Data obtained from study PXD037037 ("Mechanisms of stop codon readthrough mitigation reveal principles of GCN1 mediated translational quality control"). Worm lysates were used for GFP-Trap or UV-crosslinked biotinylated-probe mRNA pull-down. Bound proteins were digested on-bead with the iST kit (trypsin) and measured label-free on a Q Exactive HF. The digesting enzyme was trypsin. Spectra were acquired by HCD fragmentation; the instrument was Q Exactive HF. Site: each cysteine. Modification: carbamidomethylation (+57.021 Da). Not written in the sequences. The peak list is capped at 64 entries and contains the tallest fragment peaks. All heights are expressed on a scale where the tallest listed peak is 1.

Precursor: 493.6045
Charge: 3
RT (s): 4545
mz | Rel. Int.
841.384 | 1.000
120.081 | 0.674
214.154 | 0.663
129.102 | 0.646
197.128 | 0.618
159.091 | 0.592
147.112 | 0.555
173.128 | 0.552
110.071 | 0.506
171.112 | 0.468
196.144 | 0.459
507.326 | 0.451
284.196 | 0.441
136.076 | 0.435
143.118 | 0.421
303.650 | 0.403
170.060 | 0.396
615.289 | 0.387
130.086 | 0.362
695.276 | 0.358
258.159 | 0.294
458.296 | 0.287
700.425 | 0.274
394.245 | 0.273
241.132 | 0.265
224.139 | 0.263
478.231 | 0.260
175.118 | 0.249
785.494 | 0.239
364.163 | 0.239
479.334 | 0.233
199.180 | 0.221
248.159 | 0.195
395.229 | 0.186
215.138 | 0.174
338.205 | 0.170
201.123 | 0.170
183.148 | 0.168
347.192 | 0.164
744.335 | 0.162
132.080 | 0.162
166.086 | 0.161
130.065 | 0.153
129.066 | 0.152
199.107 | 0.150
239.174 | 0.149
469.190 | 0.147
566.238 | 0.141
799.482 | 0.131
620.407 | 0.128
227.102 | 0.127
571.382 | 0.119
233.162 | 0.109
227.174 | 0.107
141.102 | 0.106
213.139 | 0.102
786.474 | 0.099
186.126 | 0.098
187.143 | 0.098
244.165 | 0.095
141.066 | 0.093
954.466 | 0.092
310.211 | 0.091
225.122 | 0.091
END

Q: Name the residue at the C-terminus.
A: K, lysine.

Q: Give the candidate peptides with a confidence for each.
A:
* QLLGLLPEHMAEK [near certain, 99%]

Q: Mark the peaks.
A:
ion	m/z
y1	147.112
y3	347.192
y4	478.231
y5	615.289
y6	744.335
y7	841.384
y8	954.466
y1-H2O	129.102
y1-NH3	130.086
b2-H2O	224.139
b2-NH3	225.122
b3-NH3	338.205
b4-H2O	394.245
b4-NH3	395.229
b5-H2O	507.326
b6-H2O	620.407
a2	214.154
int. LLG	284.196
int. PEH	364.163
int. PEHMA	566.238
int. PEHMAE	695.276
imm H	110.071